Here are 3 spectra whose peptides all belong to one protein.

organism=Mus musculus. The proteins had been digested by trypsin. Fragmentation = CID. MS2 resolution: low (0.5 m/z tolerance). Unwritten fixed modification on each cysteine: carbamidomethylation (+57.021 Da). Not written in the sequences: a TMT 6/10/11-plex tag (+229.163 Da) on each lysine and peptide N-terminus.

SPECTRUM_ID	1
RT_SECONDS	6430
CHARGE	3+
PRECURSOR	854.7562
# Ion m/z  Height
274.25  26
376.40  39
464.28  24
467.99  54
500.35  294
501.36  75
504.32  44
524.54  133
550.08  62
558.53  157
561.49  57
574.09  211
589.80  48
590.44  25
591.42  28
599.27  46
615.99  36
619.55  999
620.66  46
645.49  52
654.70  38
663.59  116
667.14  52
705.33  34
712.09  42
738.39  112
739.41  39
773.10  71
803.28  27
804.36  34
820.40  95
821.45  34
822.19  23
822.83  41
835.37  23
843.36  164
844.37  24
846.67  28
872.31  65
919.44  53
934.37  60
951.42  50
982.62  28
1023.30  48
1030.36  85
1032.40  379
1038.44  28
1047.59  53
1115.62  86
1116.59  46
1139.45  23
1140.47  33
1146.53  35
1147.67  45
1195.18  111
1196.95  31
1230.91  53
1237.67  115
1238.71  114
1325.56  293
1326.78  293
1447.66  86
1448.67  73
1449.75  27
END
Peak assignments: y(2) at 274.25; b(2) at 464.28; y(4) at 500.35; y(4) isotope at 501.36; b(3) at 561.49; y(5) at 599.27; y(11)++ at 619.55; b(10)++ at 663.59; b(5) at 804.36; y(7) at 843.36; y(7) isotope at 844.37; b(6) at 951.42; b(16)++ at 982.62; b(17)++ at 1032.40; b(7) at 1038.44; b(8) at 1139.45; y(10) at 1140.47; y(11) at 1237.67; b(10) at 1325.56
Call: SFPDQFSTGEPPSLDEVPEVR (confidence 99%)

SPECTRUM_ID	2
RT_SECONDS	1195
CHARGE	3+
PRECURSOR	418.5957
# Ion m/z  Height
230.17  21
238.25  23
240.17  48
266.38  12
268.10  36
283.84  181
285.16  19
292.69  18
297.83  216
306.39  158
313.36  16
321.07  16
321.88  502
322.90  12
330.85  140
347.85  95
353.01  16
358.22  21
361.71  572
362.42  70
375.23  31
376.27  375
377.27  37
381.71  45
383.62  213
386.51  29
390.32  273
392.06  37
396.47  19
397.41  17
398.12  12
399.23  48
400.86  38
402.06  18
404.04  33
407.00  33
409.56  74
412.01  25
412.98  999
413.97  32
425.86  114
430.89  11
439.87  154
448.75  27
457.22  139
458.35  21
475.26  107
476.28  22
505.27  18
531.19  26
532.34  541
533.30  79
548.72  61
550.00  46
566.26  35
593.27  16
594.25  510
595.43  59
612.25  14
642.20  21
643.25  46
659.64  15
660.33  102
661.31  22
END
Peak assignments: b(3)++ at 297.83; y(4)++ at 330.85; b(4)++ at 361.71; y(1) at 376.27; y(1) isotope at 377.27; b(5)++ at 390.32; y(5)++ at 399.23; b(6)++ at 439.87; y(6)++ at 448.75; b(2) at 457.22; y(2) at 475.26; y(2) isotope at 476.28; y(3) at 532.34; y(3) isotope at 533.30; a(3) at 566.26; b(3) at 594.25; b(3) isotope at 595.43; y(4) at 660.33; y(4) isotope at 661.31
Call: QVHQGVK (confidence 99%)

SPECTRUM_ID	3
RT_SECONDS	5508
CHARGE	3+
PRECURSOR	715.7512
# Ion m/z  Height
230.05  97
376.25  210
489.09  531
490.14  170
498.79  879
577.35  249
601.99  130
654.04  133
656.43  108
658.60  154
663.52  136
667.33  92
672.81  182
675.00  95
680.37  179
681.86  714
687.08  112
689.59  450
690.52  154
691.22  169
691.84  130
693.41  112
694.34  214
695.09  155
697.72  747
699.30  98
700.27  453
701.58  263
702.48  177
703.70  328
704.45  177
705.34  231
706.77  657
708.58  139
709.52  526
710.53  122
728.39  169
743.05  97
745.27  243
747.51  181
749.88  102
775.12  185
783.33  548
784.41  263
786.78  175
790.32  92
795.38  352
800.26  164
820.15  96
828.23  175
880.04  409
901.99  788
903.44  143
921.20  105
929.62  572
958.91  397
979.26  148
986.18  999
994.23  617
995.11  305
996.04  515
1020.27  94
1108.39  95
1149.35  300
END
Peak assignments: y(8)++ at 498.79; b(3) at 577.35; y(11)++ at 656.43; b(11)-H2O++ at 672.81; b(11)++ at 681.86; y(12)++ at 700.27; y(13)++ at 728.39; b(5) at 747.51; y(6) at 783.33; y(6) isotope at 784.41; b(13)++ at 786.78; y(15)++ at 828.23; b(14)++ at 880.04; y(16)++ at 901.99; b(7)-H2O at 903.44; b(15)++ at 929.62; b(16)++ at 986.18; b(9) at 1149.35
Call: LFSIGSSVEGRPLWVLR (confidence 99%)

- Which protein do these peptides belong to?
  Carboxypeptidase D (Cpd, O89001).

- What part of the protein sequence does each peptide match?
  LFSIGSSVEGRPLWVLR (87-103), SFPDQFSTGEPPSLDEVPEVR (218-238), QVHQGVK (790-796).

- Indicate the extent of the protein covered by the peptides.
  Coverage 3% (45/1377 residues).